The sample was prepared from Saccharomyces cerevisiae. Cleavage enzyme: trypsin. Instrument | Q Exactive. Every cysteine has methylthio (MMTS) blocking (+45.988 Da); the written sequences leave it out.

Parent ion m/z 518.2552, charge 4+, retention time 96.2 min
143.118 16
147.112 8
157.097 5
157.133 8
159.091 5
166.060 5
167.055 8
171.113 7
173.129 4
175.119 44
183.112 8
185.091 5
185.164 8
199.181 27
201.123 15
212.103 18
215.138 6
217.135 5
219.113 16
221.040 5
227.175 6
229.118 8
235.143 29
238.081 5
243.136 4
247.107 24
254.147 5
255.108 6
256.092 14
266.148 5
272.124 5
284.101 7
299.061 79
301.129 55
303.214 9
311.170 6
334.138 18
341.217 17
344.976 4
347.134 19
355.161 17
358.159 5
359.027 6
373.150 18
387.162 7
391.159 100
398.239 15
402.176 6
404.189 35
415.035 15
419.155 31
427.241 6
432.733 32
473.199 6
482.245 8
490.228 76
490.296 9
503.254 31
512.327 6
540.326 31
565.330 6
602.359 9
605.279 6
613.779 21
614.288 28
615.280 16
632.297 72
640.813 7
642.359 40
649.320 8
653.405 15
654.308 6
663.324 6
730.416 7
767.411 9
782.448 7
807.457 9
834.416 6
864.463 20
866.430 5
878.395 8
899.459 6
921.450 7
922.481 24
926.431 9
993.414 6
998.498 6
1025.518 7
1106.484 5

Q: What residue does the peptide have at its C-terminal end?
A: R, arginine.

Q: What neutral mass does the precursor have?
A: A neutral mass of 2068.992 Da follows from (m/z − 1.00728) × 4.

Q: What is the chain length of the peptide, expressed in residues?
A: The peptide has 17 residues.

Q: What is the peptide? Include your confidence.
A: YHTFLSEHPNVIEVNDR [confident, 99%]

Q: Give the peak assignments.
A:
175.12  y1
301.13  b2
311.17  int PNV
387.16  y3-NH3
402.18  b3
404.19  y3
503.25  y4
613.78  b10^2
614.29  y5-H2O
615.28  y5-NH3
632.30  y5
654.31  b11-H2O^2
663.32  b11^2
878.40  b7

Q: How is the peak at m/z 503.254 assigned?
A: The m/z 503.254 peak is y4, meaning the last 4 residues (VNDR), charge 1+.